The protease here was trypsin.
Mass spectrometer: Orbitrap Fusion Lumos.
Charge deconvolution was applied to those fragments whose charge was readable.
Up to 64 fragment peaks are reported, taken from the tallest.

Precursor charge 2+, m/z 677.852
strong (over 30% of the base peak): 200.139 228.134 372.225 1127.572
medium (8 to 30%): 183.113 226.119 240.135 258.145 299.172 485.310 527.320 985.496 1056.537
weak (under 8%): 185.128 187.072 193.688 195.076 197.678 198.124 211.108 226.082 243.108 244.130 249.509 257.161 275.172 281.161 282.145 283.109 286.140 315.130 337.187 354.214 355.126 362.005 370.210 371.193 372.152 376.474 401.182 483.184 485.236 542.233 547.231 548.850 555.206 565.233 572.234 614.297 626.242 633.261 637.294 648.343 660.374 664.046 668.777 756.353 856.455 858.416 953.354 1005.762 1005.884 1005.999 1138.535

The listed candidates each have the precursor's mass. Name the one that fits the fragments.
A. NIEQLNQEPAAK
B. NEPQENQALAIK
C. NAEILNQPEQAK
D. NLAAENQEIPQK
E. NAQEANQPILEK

D (NLAAENQEIPQK).

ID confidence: almost certain
Ion assignments: internal LA = 185.128; internal PQ-28 = 198.124; a2 = 200.139; b2-17 = 211.108; internal PQ = 226.119; b2 = 228.134; internal NQ = 243.108; y2-18 = 257.161; y2-17 = 258.145; y2 = 275.172; b3-18 = 281.161; b3-17 = 282.145; b3 = 299.172; internal AEN = 315.130; y3-18 = 354.214; b4 = 370.210; internal QEI = 371.193; internal ENQ = 372.152; y3 = 372.225; internal NQEI = 485.236; y4 = 485.310; y7 = 856.455; y8 = 985.496; y9 = 1056.537; y10 = 1127.572